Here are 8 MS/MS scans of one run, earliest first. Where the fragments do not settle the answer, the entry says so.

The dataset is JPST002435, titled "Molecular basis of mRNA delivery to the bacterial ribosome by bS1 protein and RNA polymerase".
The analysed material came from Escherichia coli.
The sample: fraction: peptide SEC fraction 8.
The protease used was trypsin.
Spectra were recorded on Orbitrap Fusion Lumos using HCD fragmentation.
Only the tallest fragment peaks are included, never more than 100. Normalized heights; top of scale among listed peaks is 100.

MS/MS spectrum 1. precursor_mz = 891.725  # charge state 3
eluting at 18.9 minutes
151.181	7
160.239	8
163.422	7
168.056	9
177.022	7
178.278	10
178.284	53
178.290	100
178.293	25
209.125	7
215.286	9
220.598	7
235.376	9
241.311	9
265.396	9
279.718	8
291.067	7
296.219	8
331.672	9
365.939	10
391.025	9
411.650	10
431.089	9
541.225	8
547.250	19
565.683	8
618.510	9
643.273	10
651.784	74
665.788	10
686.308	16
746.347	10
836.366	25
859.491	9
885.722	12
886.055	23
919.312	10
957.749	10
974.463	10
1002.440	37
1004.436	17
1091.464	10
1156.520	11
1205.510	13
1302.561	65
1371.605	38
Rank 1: KDE[Methyl]PTQSSDPGSQPNSEEQAGGEER
Certainty: very weak, 20%
Competing matches: KDEPTQSSD[Methyl]PGSQPNSEEQAGGEER, very weak, 10%; KD[Methyl]EPTQSSDPGSQPNSEEQAGGEER, very weak, 10%
Fragment matches (best match):
mz,ion
547.250,y5
746.347,y7
1004.436,y9
1091.464,y10
1205.510,y11
1302.561,y12
651.784,y12^2+
836.366,y16^2+
1002.440,b9
1156.520,b11
1371.605,b13
686.308,b13^2+
643.273,y12-17^2+
885.722,precursor-18^3+
886.055,precursor-17^3+

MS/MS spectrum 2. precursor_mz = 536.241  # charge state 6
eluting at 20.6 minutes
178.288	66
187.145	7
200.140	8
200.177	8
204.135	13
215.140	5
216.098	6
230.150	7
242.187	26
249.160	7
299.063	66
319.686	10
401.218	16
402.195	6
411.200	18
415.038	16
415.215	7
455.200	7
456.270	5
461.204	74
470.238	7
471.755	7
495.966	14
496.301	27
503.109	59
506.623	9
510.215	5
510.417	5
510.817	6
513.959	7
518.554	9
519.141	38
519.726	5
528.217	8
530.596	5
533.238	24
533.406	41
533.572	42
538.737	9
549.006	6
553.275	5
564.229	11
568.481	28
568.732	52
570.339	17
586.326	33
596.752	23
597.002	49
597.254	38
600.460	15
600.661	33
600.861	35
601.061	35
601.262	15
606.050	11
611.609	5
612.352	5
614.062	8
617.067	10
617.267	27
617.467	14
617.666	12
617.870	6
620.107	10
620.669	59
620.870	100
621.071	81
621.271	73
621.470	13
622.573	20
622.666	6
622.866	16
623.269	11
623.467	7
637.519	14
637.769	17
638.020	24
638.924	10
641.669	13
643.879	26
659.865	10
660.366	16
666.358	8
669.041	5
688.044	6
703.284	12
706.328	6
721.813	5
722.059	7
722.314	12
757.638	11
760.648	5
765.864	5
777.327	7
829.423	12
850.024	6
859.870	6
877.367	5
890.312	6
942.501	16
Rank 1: LTNHSLYLYGHC[Carbamidomethyl]AEGDC[Carbamidomethyl]REDE[Methyl]HAHEGK
Certainty: weak, 45%
Competing matches: LTNHSLYLYGHC[Carbamidomethyl]AEGDC[Carbamidomethyl]RE[Methyl]DEHAHEGK, very weak, 15%; LTNHSLYLYGHC[Carbamidomethyl]AEGDC[Carbamidomethyl]REDEHAHE[Methyl]GK, very weak, 10%; LTNHSLYLYGHC[Carbamidomethyl]AEGDC[Carbamidomethyl]R[Methyl]EDEHAHEGK, very weak, 5%
Fragment matches (best match):
mz,ion
204.135,y2
470.238,y4
411.200,y7^2+
533.238,y9^2+
461.204,y11^3+
777.327,y13^2+
518.554,y13^3+
877.367,y15^2+
703.284,y18^3+
757.638,y19^3+
215.140,b2
553.275,b5
666.358,b6
829.423,b7
415.215,b7^2+
942.501,b8
471.755,b8^2+
765.864,b13^2+
402.195,y7-18^2+
187.145,a2
533.406,precursor-17^6+
533.572,precursor-17^6+ isotope

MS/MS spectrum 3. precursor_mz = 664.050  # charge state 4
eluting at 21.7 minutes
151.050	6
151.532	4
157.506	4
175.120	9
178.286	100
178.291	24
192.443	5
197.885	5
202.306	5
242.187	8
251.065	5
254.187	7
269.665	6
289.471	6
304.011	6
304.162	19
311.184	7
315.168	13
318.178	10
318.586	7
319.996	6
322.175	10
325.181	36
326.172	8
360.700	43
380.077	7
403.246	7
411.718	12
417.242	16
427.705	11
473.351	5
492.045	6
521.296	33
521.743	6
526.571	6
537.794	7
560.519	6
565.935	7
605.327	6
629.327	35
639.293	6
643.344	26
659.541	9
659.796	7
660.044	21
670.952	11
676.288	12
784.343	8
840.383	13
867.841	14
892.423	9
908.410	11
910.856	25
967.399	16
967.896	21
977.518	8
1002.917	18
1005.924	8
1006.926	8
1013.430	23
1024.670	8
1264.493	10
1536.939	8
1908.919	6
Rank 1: unassigned

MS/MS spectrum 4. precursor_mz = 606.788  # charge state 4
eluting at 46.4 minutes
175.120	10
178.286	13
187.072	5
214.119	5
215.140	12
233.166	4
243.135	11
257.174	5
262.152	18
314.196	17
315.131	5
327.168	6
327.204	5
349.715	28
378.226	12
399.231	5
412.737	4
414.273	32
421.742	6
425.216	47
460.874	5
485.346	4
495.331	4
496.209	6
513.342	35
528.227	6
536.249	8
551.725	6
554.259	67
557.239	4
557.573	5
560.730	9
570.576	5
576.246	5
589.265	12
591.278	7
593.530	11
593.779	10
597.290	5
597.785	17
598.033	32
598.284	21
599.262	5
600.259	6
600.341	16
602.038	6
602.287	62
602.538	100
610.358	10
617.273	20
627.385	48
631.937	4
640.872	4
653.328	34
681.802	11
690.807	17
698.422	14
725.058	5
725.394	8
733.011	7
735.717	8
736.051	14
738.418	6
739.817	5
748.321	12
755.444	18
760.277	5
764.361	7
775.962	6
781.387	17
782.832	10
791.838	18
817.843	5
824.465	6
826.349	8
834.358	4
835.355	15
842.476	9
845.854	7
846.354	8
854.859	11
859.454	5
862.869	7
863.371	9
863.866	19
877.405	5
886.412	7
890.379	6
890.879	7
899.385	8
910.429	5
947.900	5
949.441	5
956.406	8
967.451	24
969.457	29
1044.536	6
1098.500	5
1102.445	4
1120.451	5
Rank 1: KATIVNAGSSDFLEGEQVEYSR with an aluminium ion in place of three protons (+23.958 Da); the site is not settled
Certainty: strong, 90%
Source protein: DNA-directed RNA polymerase subunit beta' (rpoC, P0A8T8)
Protein's organism: Escherichia coli
Fragment matches:
mz,ion
175.120,y1
262.152,y2
425.216,y3
554.259,y4
653.328,y5
327.168,y5^2+
781.387,y6
910.429,y7
967.451,y8
1120.451,y9
560.730,y9^2+
617.273,y10^2+
690.807,y11^2+
748.321,y12^2+
791.838,y13^2+
835.355,y14^2+
863.866,y15^2+
899.385,y16^2+
956.406,y17^2+
414.273,b4
513.342,b5
257.174,b5^2+
627.385,b6
314.196,b6^2+
698.422,b7
349.715,b7^2+
755.444,b8
378.226,b8^2+
842.476,b9
421.742,b9^2+
1044.536,b11
886.412,b17^2+
536.249,y4-18
764.361,y6-17
949.441,y8-18
1102.445,y9-18
551.725,y9-18^2+
681.802,y11-18^2+
782.832,y13-18^2+
826.349,y14-18^2+
854.859,y15-18^2+
890.379,y16-18^2+
495.331,b5-18
610.358,b6-17
738.418,b8-17
824.465,b9-18
412.737,b9-18^2+
877.405,b17-18^2+
485.346,a5
602.287,precursor-18^4+
602.538,precursor-17^4+
187.072,internal-GE
214.119,internal-VN
215.140,internal-TI
315.131,internal-GEQ
327.204,internal-IVN
890.879,y16-18^2+ isotope

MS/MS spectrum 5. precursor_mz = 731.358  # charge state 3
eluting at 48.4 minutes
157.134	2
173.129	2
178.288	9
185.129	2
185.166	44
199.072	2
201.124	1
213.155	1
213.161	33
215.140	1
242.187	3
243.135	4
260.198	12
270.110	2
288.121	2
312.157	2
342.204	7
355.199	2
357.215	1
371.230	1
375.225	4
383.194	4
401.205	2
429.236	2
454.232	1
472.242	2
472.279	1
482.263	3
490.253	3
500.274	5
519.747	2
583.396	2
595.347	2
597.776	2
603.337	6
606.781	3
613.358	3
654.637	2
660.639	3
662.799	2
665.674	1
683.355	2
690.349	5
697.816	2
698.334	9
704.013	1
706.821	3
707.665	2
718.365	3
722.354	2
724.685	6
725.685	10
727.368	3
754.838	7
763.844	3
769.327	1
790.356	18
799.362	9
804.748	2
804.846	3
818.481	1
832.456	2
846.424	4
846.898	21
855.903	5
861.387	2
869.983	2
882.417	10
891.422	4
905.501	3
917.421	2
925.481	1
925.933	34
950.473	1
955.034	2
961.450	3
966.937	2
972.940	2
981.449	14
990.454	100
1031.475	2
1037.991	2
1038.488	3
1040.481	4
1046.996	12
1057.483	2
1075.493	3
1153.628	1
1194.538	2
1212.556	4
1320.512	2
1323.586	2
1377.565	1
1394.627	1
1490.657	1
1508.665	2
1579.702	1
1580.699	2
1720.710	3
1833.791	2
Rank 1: no reliable match

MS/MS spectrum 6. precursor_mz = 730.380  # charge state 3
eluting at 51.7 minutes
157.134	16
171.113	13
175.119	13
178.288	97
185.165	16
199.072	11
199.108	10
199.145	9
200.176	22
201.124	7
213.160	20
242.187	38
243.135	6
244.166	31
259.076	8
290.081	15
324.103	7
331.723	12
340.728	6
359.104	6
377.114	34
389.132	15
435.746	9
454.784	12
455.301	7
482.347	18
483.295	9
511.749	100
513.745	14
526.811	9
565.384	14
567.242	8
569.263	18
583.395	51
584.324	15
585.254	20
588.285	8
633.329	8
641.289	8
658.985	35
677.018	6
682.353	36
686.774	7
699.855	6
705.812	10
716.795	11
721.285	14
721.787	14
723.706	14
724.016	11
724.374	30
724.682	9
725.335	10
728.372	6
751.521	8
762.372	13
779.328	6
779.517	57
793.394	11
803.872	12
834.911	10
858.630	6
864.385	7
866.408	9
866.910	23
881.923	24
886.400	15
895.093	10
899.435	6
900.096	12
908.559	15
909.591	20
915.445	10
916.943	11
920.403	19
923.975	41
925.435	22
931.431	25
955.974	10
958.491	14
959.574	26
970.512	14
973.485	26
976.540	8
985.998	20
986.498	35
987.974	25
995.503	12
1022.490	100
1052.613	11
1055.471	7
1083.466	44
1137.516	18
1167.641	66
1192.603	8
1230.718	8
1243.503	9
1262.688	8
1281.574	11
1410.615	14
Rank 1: no confident match

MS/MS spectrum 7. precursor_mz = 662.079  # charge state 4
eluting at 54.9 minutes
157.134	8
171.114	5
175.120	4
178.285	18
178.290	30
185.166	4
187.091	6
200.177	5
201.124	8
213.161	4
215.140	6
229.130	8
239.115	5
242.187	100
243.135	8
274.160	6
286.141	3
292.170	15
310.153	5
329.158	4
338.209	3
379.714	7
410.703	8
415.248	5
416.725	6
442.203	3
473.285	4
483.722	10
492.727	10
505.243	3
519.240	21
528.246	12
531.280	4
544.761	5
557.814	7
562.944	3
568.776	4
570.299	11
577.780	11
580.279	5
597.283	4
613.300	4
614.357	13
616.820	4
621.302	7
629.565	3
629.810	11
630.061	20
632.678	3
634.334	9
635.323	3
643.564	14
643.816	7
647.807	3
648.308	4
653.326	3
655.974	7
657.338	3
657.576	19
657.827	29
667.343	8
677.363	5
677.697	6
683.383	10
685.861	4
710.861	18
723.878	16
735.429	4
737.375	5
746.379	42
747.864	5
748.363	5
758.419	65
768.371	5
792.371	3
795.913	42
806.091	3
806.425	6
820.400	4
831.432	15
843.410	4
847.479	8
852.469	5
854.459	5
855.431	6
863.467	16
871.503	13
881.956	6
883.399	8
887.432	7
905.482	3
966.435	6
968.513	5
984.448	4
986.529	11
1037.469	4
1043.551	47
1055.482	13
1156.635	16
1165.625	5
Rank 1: no reliable match

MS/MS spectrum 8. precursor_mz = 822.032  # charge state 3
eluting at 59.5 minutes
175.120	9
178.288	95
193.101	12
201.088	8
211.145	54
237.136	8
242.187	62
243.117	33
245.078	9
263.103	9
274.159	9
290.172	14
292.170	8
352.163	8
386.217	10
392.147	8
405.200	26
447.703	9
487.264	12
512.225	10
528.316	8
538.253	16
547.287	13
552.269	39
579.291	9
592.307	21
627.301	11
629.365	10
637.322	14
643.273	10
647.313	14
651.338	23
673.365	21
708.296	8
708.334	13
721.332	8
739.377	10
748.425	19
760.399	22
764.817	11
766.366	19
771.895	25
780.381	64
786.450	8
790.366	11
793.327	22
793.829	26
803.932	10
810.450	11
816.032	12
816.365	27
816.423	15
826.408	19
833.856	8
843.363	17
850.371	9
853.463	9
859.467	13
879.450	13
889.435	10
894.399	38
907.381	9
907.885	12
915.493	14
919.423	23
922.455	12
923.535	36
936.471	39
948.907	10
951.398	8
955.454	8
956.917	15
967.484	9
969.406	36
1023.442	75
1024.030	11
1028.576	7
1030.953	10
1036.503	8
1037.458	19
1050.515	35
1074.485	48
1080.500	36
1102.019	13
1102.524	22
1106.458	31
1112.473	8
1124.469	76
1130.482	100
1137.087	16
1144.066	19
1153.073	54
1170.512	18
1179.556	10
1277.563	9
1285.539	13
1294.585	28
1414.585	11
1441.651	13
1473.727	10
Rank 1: VHDLNEDAEFDENGVEVFDE[Methyl]K
Certainty: strong, 85%
Source protein: RNA polymerase sigma factor RpoS (rpoS, P13445)
Protein's organism: Escherichia coli
Fragment matches:
mz,ion
290.172,y2
405.200,y3
552.269,y4
651.338,y5
780.381,y6
879.450,y7
936.471,y8
1050.515,y9
1179.556,y10
1294.585,y11
1441.651,y12
721.332,y12^2+
237.136,b2
352.163,b3
579.291,b5
708.334,b6
894.399,b8
447.703,b8^2+
1023.442,b9
512.225,b9^2+
1170.512,b10
1285.539,b11
643.273,b11^2+
1414.585,b12
764.817,b13^2+
793.327,b14^2+
907.381,b16^2+
956.917,b17^2+
1277.563,y11-17
833.856,b15-18^2+
816.032,precursor-18^3+
816.365,precursor-17^3+
392.147,internal-EFD
793.829,b14^2+ isotope
907.885,b16^2+ isotope